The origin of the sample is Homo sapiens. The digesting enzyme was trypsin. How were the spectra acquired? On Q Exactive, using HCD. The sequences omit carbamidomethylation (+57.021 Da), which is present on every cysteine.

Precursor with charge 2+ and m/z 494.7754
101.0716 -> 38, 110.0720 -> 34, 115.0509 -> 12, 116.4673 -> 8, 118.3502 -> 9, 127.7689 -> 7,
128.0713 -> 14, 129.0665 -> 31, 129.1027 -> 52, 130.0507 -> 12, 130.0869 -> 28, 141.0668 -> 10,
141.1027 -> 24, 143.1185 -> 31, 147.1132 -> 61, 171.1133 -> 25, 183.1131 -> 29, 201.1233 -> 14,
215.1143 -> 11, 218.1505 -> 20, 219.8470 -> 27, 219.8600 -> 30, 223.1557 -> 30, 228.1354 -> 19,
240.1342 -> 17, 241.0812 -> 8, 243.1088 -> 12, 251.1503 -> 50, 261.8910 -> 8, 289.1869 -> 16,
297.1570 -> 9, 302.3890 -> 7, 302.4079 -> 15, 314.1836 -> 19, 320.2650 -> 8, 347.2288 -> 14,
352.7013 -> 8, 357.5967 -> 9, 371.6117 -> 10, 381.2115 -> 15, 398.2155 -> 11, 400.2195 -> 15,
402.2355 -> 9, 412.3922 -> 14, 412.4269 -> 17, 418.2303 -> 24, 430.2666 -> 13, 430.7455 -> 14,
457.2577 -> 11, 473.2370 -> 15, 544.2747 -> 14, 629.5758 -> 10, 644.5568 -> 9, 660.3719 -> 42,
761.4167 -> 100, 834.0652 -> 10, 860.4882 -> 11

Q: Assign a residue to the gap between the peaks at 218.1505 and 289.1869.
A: The residue mass of alanine (A) is 71.0371, which matches the gap of 71.0364.

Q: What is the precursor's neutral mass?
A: Subtract 1.00728 from the m/z and multiply the result by 2: 987.536 Da.

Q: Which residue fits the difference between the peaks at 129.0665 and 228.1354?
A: The step is 99.0689; valine (V) has residue mass 99.0684 and matches it.

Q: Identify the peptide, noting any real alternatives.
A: GAVTK[GG]EAAK
Probability: 99%

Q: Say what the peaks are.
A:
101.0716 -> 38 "a2", 110.0720 -> 34 "none", 115.0509 -> 12 "none", 116.4673 -> 8 "none", 118.3502 -> 9 "none", 127.7689 -> 7 "none",
128.0713 -> 14 "none", 129.0665 -> 31 "b2", 129.1027 -> 52 "y1-H2O", 130.0507 -> 12 "none", 130.0869 -> 28 "y1-NH3", 141.0668 -> 10 "none",
141.1027 -> 24 "none", 143.1185 -> 31 "int. AV-CO", 147.1132 -> 61 "y1", 171.1133 -> 25 "int. AV", 183.1131 -> 29 "none", 201.1233 -> 14 "y2-NH3",
215.1143 -> 11 "none", 218.1505 -> 20 "y2", 219.8470 -> 27 "none", 219.8600 -> 30 "none", 223.1557 -> 30 "none", 228.1354 -> 19 "b3",
240.1342 -> 17 "none", 241.0812 -> 8 "none", 243.1088 -> 12 "none", 251.1503 -> 50 "none", 261.8910 -> 8 "none", 289.1869 -> 16 "y3",
297.1570 -> 9 "none", 302.3890 -> 7 "none", 302.4079 -> 15 "none", 314.1836 -> 19 "none", 320.2650 -> 8 "none", 347.2288 -> 14 "none",
352.7013 -> 8 "none", 357.5967 -> 9 "none", 371.6117 -> 10 "none", 381.2115 -> 15 "y6^2", 398.2155 -> 11 "none", 400.2195 -> 15 "y4-H2O",
402.2355 -> 9 "none", 412.3922 -> 14 "none", 412.4269 -> 17 "none", 418.2303 -> 24 "y4", 430.2666 -> 13 "none", 430.7455 -> 14 "y7^2",
457.2577 -> 11 "y8-H2O^2", 473.2370 -> 15 "int. TK[GG]E", 544.2747 -> 14 "int. TK[GG]EA", 629.5758 -> 10 "none", 644.5568 -> 9 "none", 660.3719 -> 42 "y5",
761.4167 -> 100 "y6", 834.0652 -> 10 "none", 860.4882 -> 11 "y7"

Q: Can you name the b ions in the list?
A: b2 and b3.

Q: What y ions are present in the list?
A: y1, y2, y3, y4, y5, y6 and y7.

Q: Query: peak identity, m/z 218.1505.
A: The ion observed at m/z 218.1505 is y2. It represents the last 2 residues (AK), charge 1+.

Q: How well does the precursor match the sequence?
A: The error is +1.4 ppm, given a calculated m/z of 494.7747.